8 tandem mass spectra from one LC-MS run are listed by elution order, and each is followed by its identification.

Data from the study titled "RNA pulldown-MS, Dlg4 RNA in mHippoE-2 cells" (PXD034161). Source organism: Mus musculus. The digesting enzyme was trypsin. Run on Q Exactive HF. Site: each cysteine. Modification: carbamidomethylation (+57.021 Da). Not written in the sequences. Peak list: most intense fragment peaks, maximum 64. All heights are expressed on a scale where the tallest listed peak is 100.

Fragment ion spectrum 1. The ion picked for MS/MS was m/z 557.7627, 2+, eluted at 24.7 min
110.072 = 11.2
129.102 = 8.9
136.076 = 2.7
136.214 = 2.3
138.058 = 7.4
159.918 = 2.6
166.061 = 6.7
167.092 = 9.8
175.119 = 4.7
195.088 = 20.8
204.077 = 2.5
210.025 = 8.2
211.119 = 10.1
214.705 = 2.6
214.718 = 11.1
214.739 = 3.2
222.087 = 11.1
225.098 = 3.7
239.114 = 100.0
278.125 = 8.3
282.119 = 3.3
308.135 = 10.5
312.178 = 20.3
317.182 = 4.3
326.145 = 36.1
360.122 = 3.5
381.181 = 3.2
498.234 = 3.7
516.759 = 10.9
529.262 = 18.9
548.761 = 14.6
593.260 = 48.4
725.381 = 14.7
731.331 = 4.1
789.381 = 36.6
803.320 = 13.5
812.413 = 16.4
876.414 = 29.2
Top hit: THSPVPDM[+15.9949]SK
Assignment confidence: high, 90%
Annotated peaks:
| m/z | ion |
|---|---|
| 110.072 | imm H |
| 129.102 | y1-H2O |
| 211.119 | a2 |
| 225.098 | int(HS) |
| 239.114 | b2 |
| 308.135 | b3-H2O |
| 317.182 | y3-CH4SO |
| 326.145 | b3 |
| 360.122 | int(PDM[+15.9949]) |
| 381.181 | y3 |
| 498.234 | y9-H2O++ |
| 529.262 | y5-CH4SO |
| 548.761 | precursor-H2O++ |
| 593.260 | y5 |
| 725.381 | y7-CH4SO |
| 789.381 | y7 |
| 812.413 | y8-CH4SO |
| 876.414 | y8 |

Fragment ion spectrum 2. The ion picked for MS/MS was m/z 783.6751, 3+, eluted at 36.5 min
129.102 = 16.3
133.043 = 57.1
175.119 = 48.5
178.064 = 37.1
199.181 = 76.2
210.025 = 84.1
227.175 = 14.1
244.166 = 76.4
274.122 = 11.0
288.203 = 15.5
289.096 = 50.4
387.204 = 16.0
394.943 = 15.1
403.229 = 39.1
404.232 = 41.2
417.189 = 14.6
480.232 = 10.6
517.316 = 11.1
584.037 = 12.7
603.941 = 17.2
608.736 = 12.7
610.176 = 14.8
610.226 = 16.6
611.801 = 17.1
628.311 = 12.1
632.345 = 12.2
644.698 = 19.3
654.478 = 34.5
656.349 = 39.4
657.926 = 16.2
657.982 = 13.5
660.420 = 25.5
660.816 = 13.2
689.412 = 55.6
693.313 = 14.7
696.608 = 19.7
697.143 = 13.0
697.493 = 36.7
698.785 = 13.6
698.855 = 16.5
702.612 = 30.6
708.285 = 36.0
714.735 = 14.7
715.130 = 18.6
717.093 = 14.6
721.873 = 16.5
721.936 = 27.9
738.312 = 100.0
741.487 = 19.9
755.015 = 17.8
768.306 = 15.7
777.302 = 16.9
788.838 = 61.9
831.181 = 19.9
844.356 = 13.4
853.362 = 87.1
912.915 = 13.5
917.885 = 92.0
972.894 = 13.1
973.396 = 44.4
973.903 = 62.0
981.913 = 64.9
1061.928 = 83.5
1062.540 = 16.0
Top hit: LLCQEETPEATEDERDEER
Assignment confidence: high, 90%
Annotated peaks:
| m/z | ion |
|---|---|
| 133.043 | imm C(cam) |
| 175.119 | y1 |
| 199.181 | a2 |
| 227.175 | b2 |
| 387.204 | b3 |
| 417.189 | y6++ |
| 708.285 | y17+++ |
| 738.312 | y12++ |
| 788.838 | y13++ |
| 844.356 | y14-H2O++ |
| 853.362 | y14++ |
| 917.885 | y15++ |
| 972.894 | y16-H2O++ |
| 973.396 | y16-NH3++ |
| 973.903 | y16-NH3++ isotope |
| 981.913 | y16++ |
| 1061.928 | y17++ |

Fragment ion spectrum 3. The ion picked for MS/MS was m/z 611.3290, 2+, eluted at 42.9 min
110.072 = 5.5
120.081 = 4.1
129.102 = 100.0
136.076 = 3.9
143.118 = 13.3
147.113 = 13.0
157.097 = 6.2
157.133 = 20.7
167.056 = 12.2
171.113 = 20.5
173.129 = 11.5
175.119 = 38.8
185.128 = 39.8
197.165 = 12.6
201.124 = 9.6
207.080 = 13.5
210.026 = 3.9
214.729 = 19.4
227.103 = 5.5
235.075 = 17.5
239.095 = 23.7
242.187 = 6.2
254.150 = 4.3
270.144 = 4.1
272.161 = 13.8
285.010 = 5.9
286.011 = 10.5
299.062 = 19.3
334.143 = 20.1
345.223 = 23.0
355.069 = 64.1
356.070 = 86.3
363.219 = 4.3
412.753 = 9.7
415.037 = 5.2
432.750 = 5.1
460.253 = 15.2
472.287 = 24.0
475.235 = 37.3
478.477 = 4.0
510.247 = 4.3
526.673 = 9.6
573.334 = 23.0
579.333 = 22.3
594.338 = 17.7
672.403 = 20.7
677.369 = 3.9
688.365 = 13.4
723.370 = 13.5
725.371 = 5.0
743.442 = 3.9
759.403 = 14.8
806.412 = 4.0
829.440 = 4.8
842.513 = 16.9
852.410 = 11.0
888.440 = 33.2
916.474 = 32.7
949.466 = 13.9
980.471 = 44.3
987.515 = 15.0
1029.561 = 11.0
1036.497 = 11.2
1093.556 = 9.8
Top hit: KISSELEM[+15.9949]LR
Assignment confidence: high, 90%
Annotated peaks:
| m/z | ion |
|---|---|
| 175.119 | y1 |
| 242.187 | b2 |
| 579.333 | precursor-CH4SO++ |
| 677.369 | y5 |
| 806.412 | y6 |
| 829.440 | y7-CH4SO |
| 916.474 | y8-CH4SO |
| 980.471 | y8 |
| 1029.561 | y9-CH4SO |
| 1093.556 | y9 |
Likely interfering peptide: IASPEGQDYLK, charge 2, m/z 610.81; its peaks: y1 147.113, b2 185.128, b3 272.161, y6 723.370, y7 852.410, y8 949.466, y9 1036.497

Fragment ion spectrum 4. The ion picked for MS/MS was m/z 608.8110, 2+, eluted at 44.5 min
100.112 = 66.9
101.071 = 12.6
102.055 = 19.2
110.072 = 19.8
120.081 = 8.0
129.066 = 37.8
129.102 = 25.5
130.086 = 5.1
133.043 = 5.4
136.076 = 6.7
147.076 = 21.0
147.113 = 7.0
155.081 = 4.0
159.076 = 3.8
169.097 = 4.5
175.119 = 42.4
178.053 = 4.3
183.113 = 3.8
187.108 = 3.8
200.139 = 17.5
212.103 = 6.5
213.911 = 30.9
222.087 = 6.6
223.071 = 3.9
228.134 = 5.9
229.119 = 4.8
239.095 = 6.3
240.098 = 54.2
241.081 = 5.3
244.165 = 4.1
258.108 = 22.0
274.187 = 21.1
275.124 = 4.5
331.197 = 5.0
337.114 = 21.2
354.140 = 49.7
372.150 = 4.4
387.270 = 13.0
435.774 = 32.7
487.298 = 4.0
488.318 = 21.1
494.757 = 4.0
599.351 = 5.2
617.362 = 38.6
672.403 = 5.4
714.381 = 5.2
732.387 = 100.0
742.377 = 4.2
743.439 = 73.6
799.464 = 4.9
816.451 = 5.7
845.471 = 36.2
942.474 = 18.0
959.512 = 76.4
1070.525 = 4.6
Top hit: EQNLDETLVR
Assignment confidence: very high, 99%
Annotated peaks:
| m/z | ion |
|---|---|
| 101.071 | imm Q |
| 102.055 | a1 |
| 175.119 | y1 |
| 200.139 | int(NL-CO) |
| 228.134 | int(NL) |
| 229.119 | int(LD) |
| 240.098 | b2-H2O |
| 241.081 | b2-NH3 |
| 258.108 | b2 |
| 274.187 | y2 |
| 354.140 | b3-H2O |
| 372.150 | b3 |
| 387.270 | y3 |
| 488.318 | y4 |
| 599.351 | y5-H2O |
| 617.362 | y5 |
| 714.381 | y6-H2O |
| 732.387 | y6 |
| 845.471 | y7 |
| 959.512 | y8 |

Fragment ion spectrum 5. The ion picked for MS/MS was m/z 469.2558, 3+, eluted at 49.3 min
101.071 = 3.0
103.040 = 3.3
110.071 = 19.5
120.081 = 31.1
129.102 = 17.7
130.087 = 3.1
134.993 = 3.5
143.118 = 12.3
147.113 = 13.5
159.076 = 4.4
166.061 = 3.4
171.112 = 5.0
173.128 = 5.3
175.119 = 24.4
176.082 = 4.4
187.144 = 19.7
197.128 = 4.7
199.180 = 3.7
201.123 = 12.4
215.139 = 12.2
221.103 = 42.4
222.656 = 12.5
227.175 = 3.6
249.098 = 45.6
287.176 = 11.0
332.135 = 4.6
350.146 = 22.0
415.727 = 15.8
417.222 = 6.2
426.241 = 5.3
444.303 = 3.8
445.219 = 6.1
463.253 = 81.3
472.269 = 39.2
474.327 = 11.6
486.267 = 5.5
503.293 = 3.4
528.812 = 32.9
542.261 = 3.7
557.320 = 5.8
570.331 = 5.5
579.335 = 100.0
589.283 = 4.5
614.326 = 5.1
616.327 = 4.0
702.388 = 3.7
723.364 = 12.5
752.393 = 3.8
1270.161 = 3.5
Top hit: [-17.0265]-QHTLLQEELRR
Assignment confidence: very high, 99%
Annotated peaks:
| m/z | ion |
|---|---|
| 101.071 | imm Q |
| 110.071 | imm H |
| 175.119 | y1 |
| 187.144 | int(TL-CO) |
| 197.128 | int(TL-H2O) |
| 199.180 | int(LL-CO) |
| 215.139 | int(TL) |
| 221.103 | a2 |
| 222.656 | y3++ |
| 227.175 | int(LL) |
| 249.098 | b2 |
| 287.176 | y4++ |
| 332.135 | b3-H2O |
| 350.146 | b3 |
| 415.727 | y6++ |
| 444.303 | y3 |
| 445.219 | b4-H2O |
| 463.253 | precursor-H2O+++ |
| 472.269 | y7++ |
| 528.812 | y8++ |
| 570.331 | y9-H2O++ |
| 579.335 | y9++ |
| 616.327 | b10++ |
| 702.388 | y5 |

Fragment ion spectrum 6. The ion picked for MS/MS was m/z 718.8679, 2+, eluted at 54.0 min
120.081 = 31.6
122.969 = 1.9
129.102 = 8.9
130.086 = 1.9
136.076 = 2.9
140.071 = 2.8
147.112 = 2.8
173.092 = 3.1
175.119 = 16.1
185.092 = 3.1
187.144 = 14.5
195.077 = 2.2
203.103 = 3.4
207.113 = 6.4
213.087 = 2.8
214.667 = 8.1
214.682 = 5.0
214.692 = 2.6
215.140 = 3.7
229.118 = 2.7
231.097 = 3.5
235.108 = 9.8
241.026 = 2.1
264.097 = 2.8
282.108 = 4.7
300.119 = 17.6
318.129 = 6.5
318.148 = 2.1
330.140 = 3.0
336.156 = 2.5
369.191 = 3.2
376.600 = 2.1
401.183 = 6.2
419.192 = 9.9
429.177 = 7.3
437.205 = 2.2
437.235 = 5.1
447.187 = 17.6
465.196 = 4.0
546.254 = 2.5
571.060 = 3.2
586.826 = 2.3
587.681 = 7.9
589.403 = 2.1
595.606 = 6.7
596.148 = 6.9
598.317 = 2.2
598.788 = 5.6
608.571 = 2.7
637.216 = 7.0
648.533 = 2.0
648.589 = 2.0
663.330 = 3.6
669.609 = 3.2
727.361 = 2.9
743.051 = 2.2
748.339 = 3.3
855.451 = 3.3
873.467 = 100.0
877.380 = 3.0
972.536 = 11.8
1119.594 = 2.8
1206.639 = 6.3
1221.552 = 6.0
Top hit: ETSFVPLNTATEK
Assignment confidence: very high, 99%
Annotated peaks:
| m/z | ion |
|---|---|
| 120.081 | imm F |
| 129.102 | y1-H2O |
| 130.086 | y1-NH3 |
| 147.112 | y1 |
| 173.092 | int(TA) |
| 203.103 | a2 |
| 207.113 | int(SF-CO) |
| 213.087 | b2-H2O |
| 231.097 | b2 |
| 235.108 | int(SF) |
| 300.119 | b3-H2O |
| 318.129 | b3 |
| 336.156 | int(TSF) |
| 437.205 | a4 |
| 437.235 | y8++ |
| 447.187 | b4-H2O |
| 465.196 | b4 |
| 546.254 | b5-H2O |
| 598.317 | int(PLNTAT) |
| 663.330 | y6 |
| 855.451 | y8-H2O |
| 873.467 | y8 |
| 972.536 | y9 |
| 1119.594 | y10 |
| 1206.639 | y11 |

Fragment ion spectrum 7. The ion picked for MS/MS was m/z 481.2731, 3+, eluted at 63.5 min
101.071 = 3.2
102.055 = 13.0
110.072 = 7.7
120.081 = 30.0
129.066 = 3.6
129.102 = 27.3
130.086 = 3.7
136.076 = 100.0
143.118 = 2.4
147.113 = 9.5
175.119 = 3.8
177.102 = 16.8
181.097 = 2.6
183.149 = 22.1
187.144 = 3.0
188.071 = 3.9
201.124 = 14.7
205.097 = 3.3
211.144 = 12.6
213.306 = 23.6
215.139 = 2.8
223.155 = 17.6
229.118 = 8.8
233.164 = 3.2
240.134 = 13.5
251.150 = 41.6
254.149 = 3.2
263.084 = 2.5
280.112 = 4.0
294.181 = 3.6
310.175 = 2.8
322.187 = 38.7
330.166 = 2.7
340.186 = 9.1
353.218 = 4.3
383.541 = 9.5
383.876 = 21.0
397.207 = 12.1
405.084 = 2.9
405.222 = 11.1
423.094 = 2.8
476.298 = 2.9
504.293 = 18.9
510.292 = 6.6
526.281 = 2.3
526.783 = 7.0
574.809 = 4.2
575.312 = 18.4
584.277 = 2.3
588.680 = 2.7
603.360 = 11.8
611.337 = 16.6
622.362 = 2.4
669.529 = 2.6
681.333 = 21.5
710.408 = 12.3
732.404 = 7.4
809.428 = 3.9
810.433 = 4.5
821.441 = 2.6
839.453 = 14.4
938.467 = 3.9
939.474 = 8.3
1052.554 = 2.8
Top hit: HIPGVVEVTLSYK
Assignment confidence: very high, 99%
Annotated peaks:
| m/z | ion |
|---|---|
| 102.055 | imm E |
| 110.072 | imm H |
| 129.102 | y1-H2O |
| 130.086 | y1-NH3 |
| 136.076 | imm Y |
| 147.113 | y1 |
| 183.149 | int(IP-CO) |
| 187.144 | int(TL-CO) |
| 201.124 | int(VT) |
| 211.144 | int(IP) |
| 215.139 | int(TL) |
| 223.155 | a2 |
| 229.118 | int(VE) |
| 251.150 | b2 |
| 254.149 | int(PGV) |
| 310.175 | y2 |
| 330.166 | int(EVT) |
| 353.218 | int(PGVV) |
| 397.207 | y3 |
| 405.222 | b4 |
| 476.298 | a5 |
| 504.293 | b5 |
| 510.292 | y4 |
| 603.360 | b6 |
| 611.337 | y5 |
| 710.408 | y6 |
| 732.404 | b7 |
| 821.441 | y7-H2O |
| 839.453 | y7 |

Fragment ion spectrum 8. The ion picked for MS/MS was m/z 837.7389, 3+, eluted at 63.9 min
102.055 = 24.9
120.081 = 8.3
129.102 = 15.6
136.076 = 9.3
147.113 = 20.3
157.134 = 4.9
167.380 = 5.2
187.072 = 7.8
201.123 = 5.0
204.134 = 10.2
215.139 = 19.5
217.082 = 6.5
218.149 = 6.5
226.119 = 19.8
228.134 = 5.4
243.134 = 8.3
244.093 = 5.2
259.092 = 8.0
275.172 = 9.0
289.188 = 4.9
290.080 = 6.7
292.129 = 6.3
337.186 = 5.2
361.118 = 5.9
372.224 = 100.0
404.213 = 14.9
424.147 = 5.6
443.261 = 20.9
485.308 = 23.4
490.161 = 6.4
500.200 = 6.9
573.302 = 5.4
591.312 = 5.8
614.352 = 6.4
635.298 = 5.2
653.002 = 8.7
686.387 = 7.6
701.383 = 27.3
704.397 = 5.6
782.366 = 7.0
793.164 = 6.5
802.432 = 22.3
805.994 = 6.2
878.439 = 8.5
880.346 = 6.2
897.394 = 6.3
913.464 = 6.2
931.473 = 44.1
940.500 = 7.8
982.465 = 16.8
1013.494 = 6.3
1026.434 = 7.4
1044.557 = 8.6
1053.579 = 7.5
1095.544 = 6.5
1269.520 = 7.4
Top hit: ISVQYIESSDSEEIETSELPQK
Assignment confidence: very high, 99%
Annotated peaks:
| m/z | ion |
|---|---|
| 102.055 | imm E |
| 129.102 | y1-H2O |
| 136.076 | imm Y |
| 147.113 | y1 |
| 201.123 | b2 |
| 215.139 | int(IE-CO) |
| 217.082 | int(ES) |
| 226.119 | int(PQ) |
| 228.134 | int(VQ) |
| 243.134 | int(IE) |
| 259.092 | int(EE) |
| 275.172 | y2 |
| 292.129 | int(QY) |
| 372.224 | y3 |
| 485.308 | y4 |
| 573.302 | b5-H2O |
| 591.312 | b5 |
| 614.352 | y5 |
| 686.387 | b6-H2O |
| 701.383 | y6 |
| 704.397 | b6 |
| 802.432 | y7 |
| 913.464 | y8-H2O |
| 931.473 | y8 |
| 1044.557 | y9 |